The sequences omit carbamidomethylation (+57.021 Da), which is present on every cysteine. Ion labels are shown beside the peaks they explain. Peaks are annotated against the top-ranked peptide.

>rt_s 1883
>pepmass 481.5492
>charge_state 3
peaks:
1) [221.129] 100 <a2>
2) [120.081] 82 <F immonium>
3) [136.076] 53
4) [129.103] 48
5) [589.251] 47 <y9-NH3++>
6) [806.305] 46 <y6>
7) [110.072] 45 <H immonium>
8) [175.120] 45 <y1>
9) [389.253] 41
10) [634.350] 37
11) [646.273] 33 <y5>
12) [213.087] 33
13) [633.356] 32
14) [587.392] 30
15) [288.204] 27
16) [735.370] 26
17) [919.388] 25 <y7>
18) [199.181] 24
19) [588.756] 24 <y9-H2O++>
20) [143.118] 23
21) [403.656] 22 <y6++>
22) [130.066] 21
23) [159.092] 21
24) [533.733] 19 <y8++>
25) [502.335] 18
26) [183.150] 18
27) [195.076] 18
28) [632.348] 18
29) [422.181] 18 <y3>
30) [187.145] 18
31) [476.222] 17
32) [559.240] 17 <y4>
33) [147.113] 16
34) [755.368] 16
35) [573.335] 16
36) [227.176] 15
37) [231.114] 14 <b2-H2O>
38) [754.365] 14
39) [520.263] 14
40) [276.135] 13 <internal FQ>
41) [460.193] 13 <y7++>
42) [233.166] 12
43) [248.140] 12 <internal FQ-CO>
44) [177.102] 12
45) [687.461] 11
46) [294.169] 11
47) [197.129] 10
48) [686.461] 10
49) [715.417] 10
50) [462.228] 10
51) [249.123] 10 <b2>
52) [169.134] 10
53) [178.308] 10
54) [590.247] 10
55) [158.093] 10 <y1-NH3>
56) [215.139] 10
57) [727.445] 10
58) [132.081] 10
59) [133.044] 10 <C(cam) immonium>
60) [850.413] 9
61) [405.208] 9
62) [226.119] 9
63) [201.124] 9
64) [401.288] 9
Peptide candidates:
1. TFQFLCSHSCR 99%
Mods: only the fixed ones
Monoisotopic mass: 1441.6231 Da
Explained intensity: 43%
Bond coverage: 8 of 10
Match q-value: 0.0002
Protein: Gem-associated protein 4 (GEMIN4, P57678)
Location: 918-928
Species: Homo sapiens
Precursor neutral mass: 1441.626 Da
Order not shown by the fragments: T1-F2, S9-C10
Likely also present: RHPEYAVSVLLR [z=3] - y2 288.204, b2 294.169, y3 401.288, b4 520.263, y5 587.392, y6 686.461, b6 754.365

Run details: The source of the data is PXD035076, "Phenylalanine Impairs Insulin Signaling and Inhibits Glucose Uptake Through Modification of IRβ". Source species: Homo sapiens. FLAG-tagged insulin receptor expressed in HepG2 cells, anti-FLAG magnetic bead pulldown, on-bead trypsin digestion; data-dependent LC-MS/MS on Orbitrap Fusion Lumos with HCD, compared against synthetic standard peptides. Sample conditions: strain: HepG2; material: cells; genotype: ectopic expression of FLAG-tagged insulin receptor; extract: anti-FLAG immunoprecipitation of insulin receptor, on-bead trypsin digest. Digestion was done with trypsin. Run on Orbitrap Fusion Lumos, fragmented with HCD.